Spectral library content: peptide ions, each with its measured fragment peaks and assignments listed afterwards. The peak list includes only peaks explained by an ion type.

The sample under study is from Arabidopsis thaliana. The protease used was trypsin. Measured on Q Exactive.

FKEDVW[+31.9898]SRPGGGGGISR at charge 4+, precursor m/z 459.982
> 405.217  10 "b3"
> 432.262  14 "y4"
> 457.253  14 "y10^2+"
> 489.281  10 "y5"
> 500.769  100 "y11^2+"
> 520.239  23 "b4"
> 529.283  12 "y6-17"
> 600.795  45 "y12-18^2+"
> 603.317  7 "y7"
> 609.807  30 "y12^2+"
> 619.318  6 "b5"
> 660.345  11 "y8"
> 716.849  8 "y14^2+"
> 739.383  5 "y9-18"
> 757.393  39 "y9"
> 781.374  9 "y15^2+"
Posterior probability: 90%